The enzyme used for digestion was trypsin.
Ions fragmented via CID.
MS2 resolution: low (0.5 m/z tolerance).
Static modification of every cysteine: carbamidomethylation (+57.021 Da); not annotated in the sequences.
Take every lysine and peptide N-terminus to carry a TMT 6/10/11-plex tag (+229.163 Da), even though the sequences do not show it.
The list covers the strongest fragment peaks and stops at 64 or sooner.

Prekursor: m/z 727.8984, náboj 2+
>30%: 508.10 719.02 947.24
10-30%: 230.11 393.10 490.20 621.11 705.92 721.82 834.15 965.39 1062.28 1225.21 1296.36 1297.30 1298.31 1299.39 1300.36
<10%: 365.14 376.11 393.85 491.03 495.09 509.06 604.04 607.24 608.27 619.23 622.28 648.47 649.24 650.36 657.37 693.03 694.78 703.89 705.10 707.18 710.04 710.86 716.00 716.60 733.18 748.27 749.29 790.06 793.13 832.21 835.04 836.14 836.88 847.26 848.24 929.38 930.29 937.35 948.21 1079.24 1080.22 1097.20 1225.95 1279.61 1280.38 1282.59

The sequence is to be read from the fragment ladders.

The precursor m/z of 727.8984 at charge 2+ translates to a neutral mass of 1453.782 Da.

With water plus a proton (19.018) as the starting point, the y ladder from the C-terminus reads:
y1 376.11: +357.09 = K(+229.16)
y2 490.20: +114.09 = N
y3 619.23: +129.03 = E
y4 733.18: +113.95 = N
y5 834.15: +100.97 = T
y6 947.24: +113.09 = L/I
What remains between the final y ion and the whole peptide (MH+)? 507.55 = a gap, perhaps D + Y, or F + M, or M + M(+15.99), after taking off the terminal +229.16

b series, read from the N-terminus, starting from a proton (1.007):
b1 393.10: +392.09 = Y with the terminal +229.16
b2 508.10: +115.00 = D
b3 621.11: +113.01 = L/I
b5 836.14: +215.03 = a gap, perhaps N + T, or Q + S
b6 965.39: +129.25 = E
b7 1079.24: +113.85 = N
Step from the last b ion to MH+ less water: 357.54 = K(+229.16)

Matched peptide: YDLTNENK. Calculated mass: 1453.782 Da. The mass differences alone cannot distinguish L from I.

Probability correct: 0.99
Annotated peaks:
ion	m/z
a1	365.14
y1	376.11
b1	393.10
y2	490.20
y2 isotope	491.03
b2	508.10
b2 isotope	509.06
y3	619.23
b3	621.11
b3 isotope	622.28
precursor-H2O 2+	719.02
y4	733.18
y5	834.15
y5 isotope	835.04
b5	836.14
y6-H2O	929.38
y6-NH3	930.29
a6	937.35
y6	947.24
b6	965.39
y7 or b7-NH3	1062.28
b7	1079.24